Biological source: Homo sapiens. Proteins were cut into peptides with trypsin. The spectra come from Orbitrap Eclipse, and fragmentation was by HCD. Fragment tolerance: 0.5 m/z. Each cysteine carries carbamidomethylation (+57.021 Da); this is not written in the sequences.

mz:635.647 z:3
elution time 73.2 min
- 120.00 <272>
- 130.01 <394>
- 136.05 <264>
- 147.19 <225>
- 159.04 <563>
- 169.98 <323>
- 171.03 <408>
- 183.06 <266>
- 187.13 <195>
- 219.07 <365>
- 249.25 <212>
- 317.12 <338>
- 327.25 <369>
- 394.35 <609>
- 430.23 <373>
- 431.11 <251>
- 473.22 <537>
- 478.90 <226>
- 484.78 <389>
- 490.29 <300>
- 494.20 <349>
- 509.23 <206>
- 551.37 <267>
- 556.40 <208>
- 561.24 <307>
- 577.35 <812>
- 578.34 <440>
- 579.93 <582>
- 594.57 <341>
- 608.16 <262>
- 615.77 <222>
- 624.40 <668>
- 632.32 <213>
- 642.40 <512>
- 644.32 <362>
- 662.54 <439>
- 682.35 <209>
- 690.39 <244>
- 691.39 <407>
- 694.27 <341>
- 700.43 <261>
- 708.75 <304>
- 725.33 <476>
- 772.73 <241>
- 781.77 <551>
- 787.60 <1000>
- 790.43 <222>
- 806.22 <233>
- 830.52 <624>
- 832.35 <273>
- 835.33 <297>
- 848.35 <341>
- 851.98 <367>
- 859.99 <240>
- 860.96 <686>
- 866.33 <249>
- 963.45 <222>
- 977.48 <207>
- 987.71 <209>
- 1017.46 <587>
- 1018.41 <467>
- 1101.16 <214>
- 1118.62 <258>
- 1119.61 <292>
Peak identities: y3 317.12, y4 430.23, y5 577.35, y6 690.39, y7 787.60, y7++ 394.35, y12++ 708.75, y12+++ 473.22, b9 1118.62, b10++ 608.16, b15++ 866.33, a2 219.07, b8++ or y9++ 509.23, b8 or y9 1017.46, Imm-F 120.00
First choice: DMQNNREETPLFLAAR
Est. probability: 99%
Other candidates: -
Formula: C80H129N25O27S; Share of listed intensity explained: 28%; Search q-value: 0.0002; From protein: Neurogenic locus notch homolog protein 1 (NOTCH1, P46531); Location: 2055-2070; Species: Homo sapiens; Residues the ladder does not order: D1-N4, N5-T9